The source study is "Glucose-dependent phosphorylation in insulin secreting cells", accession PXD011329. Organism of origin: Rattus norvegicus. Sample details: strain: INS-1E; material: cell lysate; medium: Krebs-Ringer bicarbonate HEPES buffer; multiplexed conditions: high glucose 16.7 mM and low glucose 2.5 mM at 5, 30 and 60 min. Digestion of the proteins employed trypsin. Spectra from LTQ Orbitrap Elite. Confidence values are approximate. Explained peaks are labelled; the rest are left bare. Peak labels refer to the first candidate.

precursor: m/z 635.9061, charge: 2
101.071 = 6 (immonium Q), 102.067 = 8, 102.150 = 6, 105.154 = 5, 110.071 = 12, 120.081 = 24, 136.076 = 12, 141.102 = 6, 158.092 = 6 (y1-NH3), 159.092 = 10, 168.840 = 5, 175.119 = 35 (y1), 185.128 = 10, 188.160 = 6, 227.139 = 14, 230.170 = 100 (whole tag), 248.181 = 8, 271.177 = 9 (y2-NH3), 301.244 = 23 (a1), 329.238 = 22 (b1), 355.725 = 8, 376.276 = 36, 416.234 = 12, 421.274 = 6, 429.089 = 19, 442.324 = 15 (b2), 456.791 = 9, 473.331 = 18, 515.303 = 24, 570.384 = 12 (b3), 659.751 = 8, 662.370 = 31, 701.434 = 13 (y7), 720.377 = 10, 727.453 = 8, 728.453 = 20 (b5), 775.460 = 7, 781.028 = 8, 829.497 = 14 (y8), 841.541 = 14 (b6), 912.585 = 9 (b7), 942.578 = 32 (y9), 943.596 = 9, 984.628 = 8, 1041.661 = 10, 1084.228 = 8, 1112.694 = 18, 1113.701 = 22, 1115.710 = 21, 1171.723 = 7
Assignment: [TMT6plex]-VLQSALAAIR, 99%
Modified residues: a TMT 6/10/11-plex tag on the N-terminus
Chemical formula: C54[13C]4H104N15[15N]O15
Mass error: +0.4 ppm
Share of listed intensity explained: 43%
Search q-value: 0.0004
From protein: Interleukin enhancer-binding factor 2 (Ilf2, Q7TP98)
Residues: 270-279
Taxon: Rattus norvegicus
Neutral mass: 1269.798 Da
Residues whose order the peaks leave open: S4-A5, A8-I9